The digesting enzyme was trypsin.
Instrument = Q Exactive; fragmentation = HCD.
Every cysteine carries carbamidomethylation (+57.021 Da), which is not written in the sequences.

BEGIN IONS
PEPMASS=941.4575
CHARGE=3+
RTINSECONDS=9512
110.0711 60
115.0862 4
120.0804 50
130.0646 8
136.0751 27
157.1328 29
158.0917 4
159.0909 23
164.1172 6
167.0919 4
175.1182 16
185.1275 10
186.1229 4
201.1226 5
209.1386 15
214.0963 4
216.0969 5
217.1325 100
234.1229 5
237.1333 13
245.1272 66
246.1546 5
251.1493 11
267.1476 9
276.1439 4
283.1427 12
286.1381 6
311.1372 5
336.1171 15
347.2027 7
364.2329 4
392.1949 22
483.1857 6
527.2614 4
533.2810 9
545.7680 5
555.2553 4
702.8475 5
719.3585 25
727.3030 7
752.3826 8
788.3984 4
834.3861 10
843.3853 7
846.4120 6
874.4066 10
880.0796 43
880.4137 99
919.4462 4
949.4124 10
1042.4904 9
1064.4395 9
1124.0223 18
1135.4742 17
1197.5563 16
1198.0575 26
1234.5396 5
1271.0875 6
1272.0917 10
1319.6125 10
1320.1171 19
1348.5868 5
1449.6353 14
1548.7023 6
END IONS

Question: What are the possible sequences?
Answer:
1. ALPFFYGDILHVTNVADDDWWTAR, 0.99

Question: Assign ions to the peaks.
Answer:
110.07: immonium H
120.08: immonium F
136.08: immonium Y
157.13: a(2)
158.09: y(1)-NH3
159.09: immonium W
175.12: y(1)
185.13: b(2)
201.12: VT internal
209.14: HV-CO internal
216.10: TN internal
217.13: PF-CO internal
237.13: HV internal
245.13: PF internal
246.15: y(2)
251.15: LH internal
267.15: y(4)²⁺
283.14: FY-CO internal
286.14: GDI internal
311.14: FY internal
336.12: YGD internal
347.20: y(3)
364.23: ILH internal
392.19: PFF internal
483.19: FYGD internal
533.28: y(4)
555.26: PFFY internal
719.36: y(5)
727.30: PFFYGD internal
834.39: y(6)
843.39: y(14)²⁺
880.08: y(22)³⁺
880.41: y(22)³⁺ M+1
949.41: y(7)
1042.49: y(18)²⁺
1064.44: y(8)
1124.02: y(19)²⁺
1135.47: y(9)
1197.56: y(20)²⁺
1198.06: y(20)²⁺ M+1
1234.54: y(10)
1271.09: y(21)²⁺
1319.61: y(22)²⁺
1320.12: y(22)²⁺ M+1
1348.59: y(11)
1449.64: y(12)
1548.70: y(13)